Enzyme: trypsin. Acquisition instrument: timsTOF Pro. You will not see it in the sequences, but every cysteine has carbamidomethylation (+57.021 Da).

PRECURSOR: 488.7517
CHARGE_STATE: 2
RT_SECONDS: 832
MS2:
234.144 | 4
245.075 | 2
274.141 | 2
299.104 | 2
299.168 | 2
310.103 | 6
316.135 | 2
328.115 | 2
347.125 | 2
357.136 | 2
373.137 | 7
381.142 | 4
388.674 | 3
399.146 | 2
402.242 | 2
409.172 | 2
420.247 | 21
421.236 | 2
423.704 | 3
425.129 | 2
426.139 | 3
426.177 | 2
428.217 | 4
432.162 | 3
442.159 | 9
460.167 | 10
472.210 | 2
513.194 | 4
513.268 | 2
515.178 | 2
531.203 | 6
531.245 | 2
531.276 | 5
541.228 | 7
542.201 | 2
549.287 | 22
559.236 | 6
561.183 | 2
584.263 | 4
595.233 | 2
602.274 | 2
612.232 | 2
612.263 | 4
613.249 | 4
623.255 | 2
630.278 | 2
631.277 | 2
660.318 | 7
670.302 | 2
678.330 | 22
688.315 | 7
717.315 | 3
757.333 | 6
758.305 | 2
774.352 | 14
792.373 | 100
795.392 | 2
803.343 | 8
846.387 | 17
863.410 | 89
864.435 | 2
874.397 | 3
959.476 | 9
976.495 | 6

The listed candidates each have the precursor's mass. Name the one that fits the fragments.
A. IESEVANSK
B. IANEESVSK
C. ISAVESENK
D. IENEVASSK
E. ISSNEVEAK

Answer: B
The counts of b and y ions that match are 2 for A, 8 for B, 1 for C, 2 for D and 2 for E.

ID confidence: confident, 99%
Ion assignments: 234.14 = y2, 420.25 = y4, 549.29 = y5, 678.33 = y6, 792.37 = y7, 863.41 = y8, 299.17 = b3, 428.22 = b4, 531.28 = y5-H2O, 660.32 = y6-H2O, 846.39 = y8-NH3, 976.50 = p, 274.14 = internal SVS, 373.14 = internal NEE, 460.17 = internal NEES